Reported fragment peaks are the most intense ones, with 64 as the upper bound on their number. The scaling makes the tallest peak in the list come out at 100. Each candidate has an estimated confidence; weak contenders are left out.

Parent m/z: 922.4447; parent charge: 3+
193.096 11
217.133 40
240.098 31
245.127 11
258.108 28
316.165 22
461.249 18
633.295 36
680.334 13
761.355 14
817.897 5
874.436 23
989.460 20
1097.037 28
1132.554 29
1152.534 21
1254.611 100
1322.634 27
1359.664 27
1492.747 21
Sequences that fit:
  EQPFAYIDTHAGLGLYDLQGDQASR - strong
Mass error: +1.1 ppm; Cleavages seen: 11 of 24; Source protein: Ribosomal RNA large subunit methyltransferase J (rlmJ, Q88D82); Organism: Pseudomonas putida; Neutral mass: 2764.312 Da
Peak annotations:
mz,ion
240.098,b2-H2O
245.127,y2-NH3
258.108,b2
316.165,y3-NH3
461.249,y4
633.295,y6
761.355,y7
874.436,y8
989.460,y9
1097.037,y20++
1132.554,y21++
1152.534,y10
1254.611,y23++
1322.634,y12
1492.747,y14

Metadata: In terms of species, the sample is from Pseudomonas putida KT2440. Digestion protease: trypsin. The instrument used was LTQ Orbitrap XL.